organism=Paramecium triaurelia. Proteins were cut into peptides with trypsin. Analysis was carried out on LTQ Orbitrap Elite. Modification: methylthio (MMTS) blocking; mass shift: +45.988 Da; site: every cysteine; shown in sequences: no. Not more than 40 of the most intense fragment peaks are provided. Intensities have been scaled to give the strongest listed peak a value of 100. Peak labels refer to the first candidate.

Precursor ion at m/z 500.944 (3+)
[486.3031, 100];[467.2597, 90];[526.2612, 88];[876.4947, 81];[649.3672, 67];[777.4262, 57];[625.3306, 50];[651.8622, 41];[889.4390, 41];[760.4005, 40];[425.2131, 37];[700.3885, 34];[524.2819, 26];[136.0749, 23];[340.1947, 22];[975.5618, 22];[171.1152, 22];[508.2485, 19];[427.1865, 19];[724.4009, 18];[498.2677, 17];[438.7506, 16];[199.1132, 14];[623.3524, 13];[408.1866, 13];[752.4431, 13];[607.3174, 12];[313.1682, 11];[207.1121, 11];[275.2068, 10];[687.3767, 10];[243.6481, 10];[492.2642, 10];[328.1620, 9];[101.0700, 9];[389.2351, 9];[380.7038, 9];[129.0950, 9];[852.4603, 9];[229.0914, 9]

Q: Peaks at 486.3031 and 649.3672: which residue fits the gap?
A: The separation is 163.0641, consistent with tyrosine (Y) at residue mass 163.0633.

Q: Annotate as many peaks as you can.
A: 275.2068 -> y2, 486.3031 -> y4, 649.3672 -> y5, 777.4262 -> y6, 876.4947 -> y7, 438.7506 -> y7++, 975.5618 -> y8, 623.3524 -> y11++, 651.8622 -> y12++, 700.3885 -> y13++, 467.2597 -> y13+++, 526.2612 -> b6, 625.3306 -> b7, 724.4009 -> b8, 852.4603 -> b9, 760.4005 -> y6-NH3, 380.7038 -> y6-NH3++, 508.2485 -> b6-H2O, 607.3174 -> b7-H2O, 171.1152 -> a2, 498.2677 -> a6, 229.0914 -> internal GGN, 328.1620 -> internal GGNV, 425.2131 -> internal PGGNV, 524.2819 -> internal PGGNVV, 101.0700 -> immonium Q, 136.0749 -> immonium Y

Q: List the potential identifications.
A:
1. TPGGNVVVQYPNKK - 0.99